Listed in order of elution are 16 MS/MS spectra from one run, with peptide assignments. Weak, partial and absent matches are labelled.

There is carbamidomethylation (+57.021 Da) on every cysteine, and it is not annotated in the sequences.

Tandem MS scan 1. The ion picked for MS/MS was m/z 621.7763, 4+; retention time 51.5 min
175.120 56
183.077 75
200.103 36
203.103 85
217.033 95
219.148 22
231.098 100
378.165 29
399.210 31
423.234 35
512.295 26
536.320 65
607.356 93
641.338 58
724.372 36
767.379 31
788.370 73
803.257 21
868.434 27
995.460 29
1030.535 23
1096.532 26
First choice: AQTEFLDYNHSGM(ox)SVM(ox)ELSHR, good, 90%
Mods: oxidation on M13 and oxidation on M16; Theoretical neutral mass: 2483.0846 Da; Precursor mass error: -3.4 ppm; Cleavages seen: 6 of 20
Assigned peaks: {"y1+": 175.120, "b2-NH3+": 183.077, "b2+": 200.103, "int. TEF": 378.165, "y3+": 399.210, "y4+": 512.295, "y5+": 641.338, "y6-CH4SO+": 724.372, "y6+": 788.370}

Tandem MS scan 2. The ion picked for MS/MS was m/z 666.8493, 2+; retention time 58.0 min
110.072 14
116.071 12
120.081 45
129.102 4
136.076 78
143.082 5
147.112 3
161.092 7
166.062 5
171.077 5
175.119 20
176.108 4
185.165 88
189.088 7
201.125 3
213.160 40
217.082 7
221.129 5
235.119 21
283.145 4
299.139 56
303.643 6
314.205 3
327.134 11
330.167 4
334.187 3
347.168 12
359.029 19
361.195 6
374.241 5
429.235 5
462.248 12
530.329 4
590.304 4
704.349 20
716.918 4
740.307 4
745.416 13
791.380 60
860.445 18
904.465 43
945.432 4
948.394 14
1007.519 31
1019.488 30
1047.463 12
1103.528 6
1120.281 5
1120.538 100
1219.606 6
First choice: LVTDLSNQTWR, firm, 99%
Mods: none; Theoretical neutral mass: 1331.6834 Da; Precursor mass error: +0.5 ppm; Cleavages seen: 10 of 10
Assigned peaks: {"y1+": 175.119, "a2+": 185.165, "int. TD-CO": 189.088, "int. VT": 201.125, "b2+": 213.160, "int. TD": 217.082, "b3+": 314.205, "int. TDL": 330.167, "y2+": 361.195, "b4+": 429.235, "y3+": 462.248, "y4+": 590.304, "y5+": 704.349, "y6+": 791.380, "y7+": 904.465, "y8+": 1019.488, "y9+": 1120.538, "y10+": 1219.606}

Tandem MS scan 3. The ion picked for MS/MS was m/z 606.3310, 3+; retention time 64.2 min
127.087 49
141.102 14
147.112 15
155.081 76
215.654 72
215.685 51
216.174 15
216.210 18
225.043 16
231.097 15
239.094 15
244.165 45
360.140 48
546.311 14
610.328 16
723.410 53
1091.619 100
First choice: GPVTEEIPASILQTHPK, good, 90%
Mods: none; Theoretical neutral mass: 1815.9731 Da; Precursor mass error: -1.0 ppm; Cleavages seen: 6 of 16
Assigned peaks: {"a2+": 127.087, "y1+": 147.112, "b2+": 155.081, "int. TE": 231.097, "y2+": 244.165, "int. TEE": 360.140, "y10++": 546.311, "y5+": 610.328, "y6+": 723.410, "y10+": 1091.619}

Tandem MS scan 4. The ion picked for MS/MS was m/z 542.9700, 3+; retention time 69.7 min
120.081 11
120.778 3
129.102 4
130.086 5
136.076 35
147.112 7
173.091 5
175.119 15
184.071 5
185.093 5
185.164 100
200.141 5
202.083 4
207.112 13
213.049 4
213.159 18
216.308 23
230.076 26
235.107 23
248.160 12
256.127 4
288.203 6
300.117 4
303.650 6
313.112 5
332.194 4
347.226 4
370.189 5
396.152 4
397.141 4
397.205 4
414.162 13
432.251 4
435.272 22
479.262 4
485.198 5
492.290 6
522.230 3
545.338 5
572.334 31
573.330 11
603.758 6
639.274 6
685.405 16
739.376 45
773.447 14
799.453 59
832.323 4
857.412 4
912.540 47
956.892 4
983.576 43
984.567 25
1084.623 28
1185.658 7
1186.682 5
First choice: LVNDTTAINLHFIR, firm, 99%
Mods: none; Theoretical neutral mass: 1625.8889 Da; Precursor mass error: -0.5 ppm; Cleavages seen: 11 of 13
Assigned peaks: {"Imm-F": 120.081, "int. TA": 173.091, "y1+": 175.119, "a2+": 185.164, "int. ND-CO": 202.083, "b2+": 213.159, "int. ND": 230.076, "y2+": 288.203, "y3+": 435.272, "y8++": 492.290, "y4+": 572.334, "y5+": 685.405, "y6+": 799.453, "y7+": 912.540, "y8+": 983.576, "y9+": 1084.623, "y10+": 1185.658}

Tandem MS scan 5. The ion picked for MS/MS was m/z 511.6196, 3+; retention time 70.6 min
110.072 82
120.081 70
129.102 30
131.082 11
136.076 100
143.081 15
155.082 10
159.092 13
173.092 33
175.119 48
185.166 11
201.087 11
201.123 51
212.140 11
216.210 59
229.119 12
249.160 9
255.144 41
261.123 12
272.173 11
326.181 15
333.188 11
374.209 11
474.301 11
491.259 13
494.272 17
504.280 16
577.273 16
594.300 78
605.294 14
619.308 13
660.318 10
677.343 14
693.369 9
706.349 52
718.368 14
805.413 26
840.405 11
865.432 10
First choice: QLPYILVTNNTTR, good, 90%
Mods: none; Theoretical neutral mass: 1531.8358 Da; Precursor mass error: +0.7 ppm; Cleavages seen: 5 of 12
Assigned peaks: {"Imm-Y": 136.076, "y1+": 175.119, "int. LPY": 374.209, "y4+": 491.259, "y5+": 605.294, "y6+": 706.349, "y7+": 805.413}
Looks chimeric with: KFWTNYVNFTGR (3+, m/z 511.59): y3+ 333.188, y5+ 594.300, b5+ 677.343, y6+ 693.369, b6+ 840.405

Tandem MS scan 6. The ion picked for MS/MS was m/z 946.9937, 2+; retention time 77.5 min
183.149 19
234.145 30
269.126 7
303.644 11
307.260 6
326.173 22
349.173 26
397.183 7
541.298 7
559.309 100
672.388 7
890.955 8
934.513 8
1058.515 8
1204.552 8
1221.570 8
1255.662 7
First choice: LPGNQQGTYVYLPIDSK, good, 90%
Mods: none; Theoretical neutral mass: 1891.9680 Da; Precursor mass error: +2.6 ppm; Cleavages seen: 7 of 16
Assigned peaks: {"a2+": 183.149, "y2+": 234.145, "int. PGN": 269.126, "int. PID": 326.173, "y3+": 349.173, "int. PGNQ": 397.183, "y5-H2O+": 541.298, "y5+": 559.309, "y6+": 672.388, "y8+": 934.513, "b10+": 1058.515, "b11-NH3+": 1204.552, "b11+": 1221.570, "y11+": 1255.662}

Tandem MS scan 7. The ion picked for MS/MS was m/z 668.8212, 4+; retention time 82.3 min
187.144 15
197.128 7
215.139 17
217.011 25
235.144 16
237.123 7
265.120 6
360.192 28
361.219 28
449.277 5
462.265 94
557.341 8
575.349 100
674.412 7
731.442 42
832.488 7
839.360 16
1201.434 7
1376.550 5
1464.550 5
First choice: ITYVEGDKSHMDWDYTGVLTSVR, good, 90%
Mods: none; Theoretical neutral mass: 2671.2588 Da; Precursor mass error: -1.2 ppm; Cleavages seen: 8 of 22
Assigned peaks: {"a2+": 187.144, "b2-H2O+": 197.128, "b2+": 215.139, "int. TY-CO": 237.123, "int. TY": 265.120, "b3-H2O+": 360.192, "y3+": 361.219, "y4+": 462.265, "y5-H2O+": 557.341, "y5+": 575.349, "y6+": 674.412, "y7+": 731.442, "y8+": 832.488, "b14++": 839.360}

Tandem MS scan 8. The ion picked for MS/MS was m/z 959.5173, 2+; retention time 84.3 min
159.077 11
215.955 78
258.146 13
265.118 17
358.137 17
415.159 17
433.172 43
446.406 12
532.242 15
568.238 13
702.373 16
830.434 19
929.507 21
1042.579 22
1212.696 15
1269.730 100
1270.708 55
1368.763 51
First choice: EYTGVVGGLLVQNQDVVK, good, 90%
Mods: none; Theoretical neutral mass: 1917.0207 Da; Precursor mass error: -0.4 ppm; Cleavages seen: 7 of 17
Assigned peaks: {"int. TG": 159.077, "int. TGV": 258.146, "a2+": 265.118, "int. NQD": 358.137, "b4-H2O+": 433.172, "b5-H2O+": 532.242, "y6+": 702.373, "y7+": 830.434, "y8+": 929.507, "y9+": 1042.579, "y11+": 1212.696, "y12+": 1269.730, "y13+": 1368.763}

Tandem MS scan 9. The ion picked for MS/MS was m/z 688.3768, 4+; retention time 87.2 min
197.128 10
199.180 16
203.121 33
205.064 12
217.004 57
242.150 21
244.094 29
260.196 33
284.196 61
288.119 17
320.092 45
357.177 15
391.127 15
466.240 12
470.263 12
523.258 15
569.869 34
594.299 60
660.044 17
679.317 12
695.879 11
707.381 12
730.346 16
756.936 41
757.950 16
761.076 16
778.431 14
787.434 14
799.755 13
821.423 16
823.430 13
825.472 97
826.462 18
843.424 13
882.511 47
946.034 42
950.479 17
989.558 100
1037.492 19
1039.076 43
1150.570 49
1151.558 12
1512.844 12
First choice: LGLADGM(ox)VSGAIHSTADTVRPALQIIK, good, 90%
Mods: oxidation on M7; Theoretical neutral mass: 2749.4796 Da; Precursor mass error: -0.6 ppm; Cleavages seen: 9 of 26
Assigned peaks: {"int. GM(ox)": 205.064, "int. LQ": 242.150, "int. ADG": 244.094, "y2+": 260.196, "b3+": 284.196, "int. TAD": 288.119, "int. DGM(ox)": 320.092, "int. GLAD": 357.177, "int. ADGM(ox)": 391.127, "b5+": 470.263, "y10++": 569.869, "y19+++": 660.044, "y14++": 756.936, "y22+++": 761.076, "y15++": 825.472, "y18++": 946.034, "y19++": 989.558, "y20++": 1039.076, "y14+": 1512.844}

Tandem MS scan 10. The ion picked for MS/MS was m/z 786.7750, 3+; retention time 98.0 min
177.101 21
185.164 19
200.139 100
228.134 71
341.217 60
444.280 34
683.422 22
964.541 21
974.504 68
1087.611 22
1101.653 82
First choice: NLLVELGLEEM(ox)PAYVVKPSIK, tentative, 60%
Assigned peaks: {"a2+": 200.139, "b2+": 228.134, "b3+": 341.217, "y4+": 444.280, "b9-NH3+": 964.541, "y10+": 1101.653}

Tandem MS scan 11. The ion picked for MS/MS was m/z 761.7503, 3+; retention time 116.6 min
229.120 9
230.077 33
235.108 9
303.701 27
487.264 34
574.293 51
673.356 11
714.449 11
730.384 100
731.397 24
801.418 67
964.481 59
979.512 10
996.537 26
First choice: LDALQNVELPLIYAGVSPSQR, good, 90%
Mods: none; Theoretical neutral mass: 2282.2270 Da; Precursor mass error: +0.9 ppm; Cleavages seen: 8 of 20
Assigned peaks: {"b2+": 229.120, "int. YA": 235.108, "y4+": 487.264, "y5+": 574.293, "y6+": 673.356, "y7+": 730.384, "y8+": 801.418, "y9+": 964.481, "b9-NH3+": 979.512, "b9+": 996.537}

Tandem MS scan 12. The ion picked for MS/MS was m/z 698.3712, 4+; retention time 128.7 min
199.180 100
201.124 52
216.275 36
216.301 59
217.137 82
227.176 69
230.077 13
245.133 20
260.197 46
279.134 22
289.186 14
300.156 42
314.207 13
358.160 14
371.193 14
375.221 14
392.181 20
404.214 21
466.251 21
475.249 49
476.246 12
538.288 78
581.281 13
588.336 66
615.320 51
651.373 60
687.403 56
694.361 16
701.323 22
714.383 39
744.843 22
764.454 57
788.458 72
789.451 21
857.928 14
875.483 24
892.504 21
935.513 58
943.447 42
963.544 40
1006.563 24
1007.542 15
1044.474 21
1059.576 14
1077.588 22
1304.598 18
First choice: LISPPPHHDIYSIEDLAQLIYDLK, good, 90%
Mods: none; Theoretical neutral mass: 2789.4640 Da; Precursor mass error: -3.0 ppm; Cleavages seen: 10 of 23
Assigned peaks: {"a2+": 199.180, "b2+": 227.176, "y2+": 260.197, "int. DLA": 300.156, "b3+": 314.207, "int. IED": 358.160, "y3+": 375.221, "int. DIY": 392.181, "y4+": 538.288, "y5+": 651.373, "y6+": 764.454, "b15++": 857.928, "y7-NH3+": 875.483, "y7+": 892.504, "y8+": 963.544}

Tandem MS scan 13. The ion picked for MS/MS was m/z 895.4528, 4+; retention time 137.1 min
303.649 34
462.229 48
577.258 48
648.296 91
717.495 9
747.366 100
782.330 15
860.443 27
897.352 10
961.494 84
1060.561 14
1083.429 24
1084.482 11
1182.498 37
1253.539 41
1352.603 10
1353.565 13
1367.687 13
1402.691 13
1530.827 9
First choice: IDDDSHVDWVAVNGGIIEIKDNLVTIVADSAER, good, 90%
Mods: none; Theoretical neutral mass: 3577.7900 Da; Precursor mass error: -2.2 ppm; Cleavages seen: 15 of 32
Assigned peaks: {"y4+": 462.229, "y5+": 577.258, "y6+": 648.296, "y7+": 747.366, "b7+": 782.330, "y8+": 860.443, "b8+": 897.352, "y9+": 961.494, "y10+": 1060.561, "b9+": 1083.429, "b10+": 1182.498, "b11+": 1253.539, "b12+": 1352.603, "y13+": 1402.691, "y14+": 1530.827}

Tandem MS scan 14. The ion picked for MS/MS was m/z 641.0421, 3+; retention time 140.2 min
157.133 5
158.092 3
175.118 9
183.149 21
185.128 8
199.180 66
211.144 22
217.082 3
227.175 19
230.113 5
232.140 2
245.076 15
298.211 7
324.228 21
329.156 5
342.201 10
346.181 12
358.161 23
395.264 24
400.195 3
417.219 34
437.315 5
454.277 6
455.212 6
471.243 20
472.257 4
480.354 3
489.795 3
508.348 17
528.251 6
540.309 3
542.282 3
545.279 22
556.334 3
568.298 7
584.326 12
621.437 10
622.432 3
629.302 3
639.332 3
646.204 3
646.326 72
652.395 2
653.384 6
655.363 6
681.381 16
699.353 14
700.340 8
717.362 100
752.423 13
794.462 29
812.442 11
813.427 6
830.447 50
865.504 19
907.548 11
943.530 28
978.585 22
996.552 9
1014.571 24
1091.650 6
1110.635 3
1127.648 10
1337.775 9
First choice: LIDELPIIALLATQANGR, firm, 99%
Mods: none; Theoretical neutral mass: 1920.1044 Da; Precursor mass error: +0.0 ppm; Cleavages seen: 16 of 17
Assigned peaks: {"int. IA-CO": 157.133, "y1-NH3+": 158.092, "y1+": 175.118, "int. LP-CO": 183.149, "int. IA": 185.128, "a2+": 199.180, "int. LP": 211.144, "int. DE-CO": 217.082, "b2+": 227.175, "int. TQ": 230.113, "y2+": 232.140, "int. DE": 245.076, "int. IIA": 298.211, "int. LPI": 324.228, "y3-NH3+": 329.156, "b3+": 342.201, "y3+": 346.181, "int. IDE": 358.161, "int. PIIA": 395.264, "y4-NH3+": 400.195, "y4+": 417.219, "int. DELP": 455.212, "b4+": 471.243, "int. PIIAL": 508.348, "y5-NH3+": 528.251, "y5+": 545.279, "a5+": 556.334, "b5+": 584.326, "y6-NH3+": 629.302, "y6+": 646.326, "a6+": 653.384, "b6+": 681.381, "y7-H2O+": 699.353, "y7-NH3+": 700.340, "y7+": 717.362, "b7+": 794.462, "y8-H2O+": 812.442, "y8-NH3+": 813.427, "y8+": 830.447, "b8+": 907.548, "y9+": 943.530, "b9+": 978.585, "y10-H2O+": 996.552, "y10+": 1014.571, "y11-NH3+": 1110.635, "y11+": 1127.648, "y13+": 1337.775}

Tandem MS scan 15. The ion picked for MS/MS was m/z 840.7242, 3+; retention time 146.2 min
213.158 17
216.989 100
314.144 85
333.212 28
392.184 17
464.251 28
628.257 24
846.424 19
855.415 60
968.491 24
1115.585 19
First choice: NAQPASQEDYATEFLDYIMSVK, tentative, 60%
Assigned peaks: {"b3+": 314.144, "y3+": 333.212, "y4+": 464.251, "int. PASQED": 628.257, "y7+": 855.415, "y9+": 1115.585}

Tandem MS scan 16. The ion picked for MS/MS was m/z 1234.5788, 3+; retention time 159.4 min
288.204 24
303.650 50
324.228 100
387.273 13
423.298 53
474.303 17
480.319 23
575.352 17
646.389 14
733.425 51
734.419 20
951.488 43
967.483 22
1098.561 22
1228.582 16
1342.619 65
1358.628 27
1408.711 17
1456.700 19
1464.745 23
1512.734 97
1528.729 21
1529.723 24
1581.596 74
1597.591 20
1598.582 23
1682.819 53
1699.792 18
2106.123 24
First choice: WAGM(ox)CGEM(ox)AGDQTAVPLLVGIGLDEFSMSATSVLR, good, 90%
Mods: oxidation on M4 and oxidation on M8; Theoretical neutral mass: 3700.7245 Da; Precursor mass error: -2.7 ppm; Cleavages seen: 12 of 34
Assigned peaks: {"y2+": 288.204, "int. PLL": 324.228, "y3+": 387.273, "int. VPLL": 423.298, "y4+": 474.303, "int. PLLVG": 480.319, "y5+": 575.352, "y6+": 646.389, "y7+": 733.425, "y9+": 951.488, "y10+": 1098.561, "parent-H2O+++": 1228.582, "y12+": 1342.619, "y14+": 1512.734, "b15+": 1597.591, "b15+ 13C": 1598.582, "y16+": 1682.819}

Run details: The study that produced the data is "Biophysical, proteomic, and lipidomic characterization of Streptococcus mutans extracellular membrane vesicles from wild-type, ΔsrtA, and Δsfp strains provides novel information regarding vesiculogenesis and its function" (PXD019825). Sample source (organism): Streptococcus mutans serotype C. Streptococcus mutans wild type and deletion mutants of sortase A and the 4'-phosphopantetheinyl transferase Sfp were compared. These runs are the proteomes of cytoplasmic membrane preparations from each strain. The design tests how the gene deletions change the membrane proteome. Experimental condition: material: cytoplasmic membrane; medium: Terleckyj defined medium; genotype: sfp deletion. Proteins were cut into peptides with trypsin. Instrument: Q Exactive HF.